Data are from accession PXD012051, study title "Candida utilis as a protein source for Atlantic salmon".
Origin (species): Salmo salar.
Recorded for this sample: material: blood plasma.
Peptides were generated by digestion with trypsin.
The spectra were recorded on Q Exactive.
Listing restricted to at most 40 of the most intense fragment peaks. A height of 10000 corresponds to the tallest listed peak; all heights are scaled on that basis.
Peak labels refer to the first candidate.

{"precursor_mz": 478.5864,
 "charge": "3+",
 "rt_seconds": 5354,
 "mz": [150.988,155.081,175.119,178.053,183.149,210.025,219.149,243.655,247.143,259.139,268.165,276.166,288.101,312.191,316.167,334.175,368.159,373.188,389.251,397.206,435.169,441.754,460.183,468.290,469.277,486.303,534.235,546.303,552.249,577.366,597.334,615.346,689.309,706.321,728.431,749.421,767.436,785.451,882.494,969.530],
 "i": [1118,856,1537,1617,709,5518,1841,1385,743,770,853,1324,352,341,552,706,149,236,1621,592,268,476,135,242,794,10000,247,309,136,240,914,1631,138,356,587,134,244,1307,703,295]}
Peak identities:
- 175.119: y1
- 276.166: y2
- 389.251: y3
- 486.303: y4
- 243.655: y4^2+
- 615.346: y5
- 728.431: y6
- 785.451: y7
- 882.494: y8
- 441.754: y8^2+
- 969.530: y9
- 247.143: b2
- 334.175: b3
- 552.249: b5
- 706.321: b7
- 259.139: y2-17
- 468.290: y4-18
- 469.277: y4-17
- 597.334: y5-18
- 767.436: y7-18
- 316.167: b3-18
- 534.235: b5-18
- 219.149: a2
- 155.081: PG internal
- 268.165: PGL internal
- 312.191: PLT internal
- 397.206: PGLE internal
Best hit: VFSMSPGLEPLTR
Reliability: 99%
PTMs: none
Calculated monoisotopic mass: 1432.7384 Da
Error: -0.7 ppm
Explained intensity: 74%
Bonds covered: 11 of 12
Measured neutral mass: 1432.737 Da
Residues the ladder does not order: V1-F2